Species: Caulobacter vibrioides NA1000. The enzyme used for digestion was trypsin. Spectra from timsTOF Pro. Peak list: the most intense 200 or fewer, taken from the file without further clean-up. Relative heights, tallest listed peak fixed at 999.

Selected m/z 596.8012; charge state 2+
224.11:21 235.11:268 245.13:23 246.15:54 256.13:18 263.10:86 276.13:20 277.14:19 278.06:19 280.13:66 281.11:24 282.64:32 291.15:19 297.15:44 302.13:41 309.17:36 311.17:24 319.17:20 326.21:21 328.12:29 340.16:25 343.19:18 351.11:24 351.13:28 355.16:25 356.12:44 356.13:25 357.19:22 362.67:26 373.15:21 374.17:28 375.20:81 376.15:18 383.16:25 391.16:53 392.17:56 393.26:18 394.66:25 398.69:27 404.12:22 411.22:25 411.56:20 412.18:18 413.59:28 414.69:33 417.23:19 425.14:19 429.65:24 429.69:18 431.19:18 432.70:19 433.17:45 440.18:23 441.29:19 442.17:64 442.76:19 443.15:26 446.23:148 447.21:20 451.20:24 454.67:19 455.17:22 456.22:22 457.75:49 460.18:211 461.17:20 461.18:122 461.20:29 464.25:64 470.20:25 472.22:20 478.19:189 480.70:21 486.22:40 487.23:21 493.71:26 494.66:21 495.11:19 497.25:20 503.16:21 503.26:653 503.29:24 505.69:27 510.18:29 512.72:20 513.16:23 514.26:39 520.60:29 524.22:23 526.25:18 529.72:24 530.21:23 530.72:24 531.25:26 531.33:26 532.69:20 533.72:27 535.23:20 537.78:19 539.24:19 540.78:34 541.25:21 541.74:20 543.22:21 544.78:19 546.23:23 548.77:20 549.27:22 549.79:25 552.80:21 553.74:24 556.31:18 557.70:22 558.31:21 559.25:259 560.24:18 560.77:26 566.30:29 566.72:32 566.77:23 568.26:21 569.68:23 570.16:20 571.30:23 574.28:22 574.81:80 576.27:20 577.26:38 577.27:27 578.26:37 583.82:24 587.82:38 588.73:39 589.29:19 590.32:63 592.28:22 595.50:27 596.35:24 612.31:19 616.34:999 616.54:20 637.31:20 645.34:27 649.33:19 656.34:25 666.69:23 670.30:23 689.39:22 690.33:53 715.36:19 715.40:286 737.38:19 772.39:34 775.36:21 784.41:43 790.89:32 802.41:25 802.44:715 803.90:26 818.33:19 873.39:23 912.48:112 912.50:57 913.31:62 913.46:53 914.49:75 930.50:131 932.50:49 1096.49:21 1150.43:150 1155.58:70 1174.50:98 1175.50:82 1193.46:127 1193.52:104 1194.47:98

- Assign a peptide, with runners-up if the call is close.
  DFQSVIGAEAR [99%]

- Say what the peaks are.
  235.11 = a2, 246.15 = y2, 263.10 = b2, 276.13 = int(FQ), 357.19 = y3-18, 373.15 = b3-18, 375.20 = y3, 391.16 = b3, 446.23 = y4, 460.18 = b4-18, 461.17 = b4-17, 461.18 = b4-18 iso1, 478.19 = b4, 486.22 = y5-17, 503.26 = y5, 549.27 = a5, 559.25 = b5-18, 560.24 = b5-17, 577.26 = b5, 616.34 = y6, 690.33 = b6, 715.40 = y7, 802.44 = y8, 912.48 = y9-18, 913.46 = y9-17, 930.50 = y9

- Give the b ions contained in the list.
  b2, b3, b4, b5 and b6.